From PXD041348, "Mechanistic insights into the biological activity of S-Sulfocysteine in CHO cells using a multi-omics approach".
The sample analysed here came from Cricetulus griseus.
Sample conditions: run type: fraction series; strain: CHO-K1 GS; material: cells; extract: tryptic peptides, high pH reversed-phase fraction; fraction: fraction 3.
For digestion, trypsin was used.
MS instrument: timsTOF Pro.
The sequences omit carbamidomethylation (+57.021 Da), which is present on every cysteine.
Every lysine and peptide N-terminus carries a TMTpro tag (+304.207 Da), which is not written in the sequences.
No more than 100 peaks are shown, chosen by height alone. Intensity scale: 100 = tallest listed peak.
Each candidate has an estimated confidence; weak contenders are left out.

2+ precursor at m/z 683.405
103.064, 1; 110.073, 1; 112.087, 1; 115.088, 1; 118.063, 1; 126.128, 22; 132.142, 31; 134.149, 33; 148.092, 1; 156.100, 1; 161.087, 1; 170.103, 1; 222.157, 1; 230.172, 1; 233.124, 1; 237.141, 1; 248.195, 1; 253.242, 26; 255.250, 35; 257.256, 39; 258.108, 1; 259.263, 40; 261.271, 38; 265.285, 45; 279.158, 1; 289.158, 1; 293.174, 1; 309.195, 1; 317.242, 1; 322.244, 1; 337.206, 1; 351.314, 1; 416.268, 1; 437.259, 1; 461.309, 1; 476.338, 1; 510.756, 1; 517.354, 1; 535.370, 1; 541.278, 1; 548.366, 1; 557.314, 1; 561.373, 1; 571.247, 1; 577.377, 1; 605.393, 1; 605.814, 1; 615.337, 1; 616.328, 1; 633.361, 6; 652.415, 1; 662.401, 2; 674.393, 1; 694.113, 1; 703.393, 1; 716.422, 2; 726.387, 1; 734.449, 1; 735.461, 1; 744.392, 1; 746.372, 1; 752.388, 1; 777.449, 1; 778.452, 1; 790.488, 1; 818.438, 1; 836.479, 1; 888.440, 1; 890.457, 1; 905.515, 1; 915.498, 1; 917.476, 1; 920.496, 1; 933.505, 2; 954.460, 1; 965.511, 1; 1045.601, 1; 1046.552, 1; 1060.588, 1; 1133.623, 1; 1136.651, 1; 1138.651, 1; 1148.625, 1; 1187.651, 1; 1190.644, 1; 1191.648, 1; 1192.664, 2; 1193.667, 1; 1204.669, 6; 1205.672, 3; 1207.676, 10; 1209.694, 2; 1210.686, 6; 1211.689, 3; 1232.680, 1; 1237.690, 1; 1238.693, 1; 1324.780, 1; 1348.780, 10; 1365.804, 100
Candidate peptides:
  RGDQGPK: 0.90
Chemical formula: C46[13C]14H102N14[15N]4O17 | Calculated mass: 1364.8021 Da | Residues whose order the peaks leave open: G2-D3
Interpreted peaks: prec (1365.804), tag reporter (134.149), tag reporter (132.142), tag reporter (126.128), b3 (633.361), y4-NH3 (716.422), b4-NH3 (744.392), y2 (548.366), b6 (915.498), b5 (818.438), immonium R-NH3 (112.087), prec-H2O 2+ (674.393), y3 (605.393), b3-NH3 (616.328), y6 (905.515), b1 (461.309)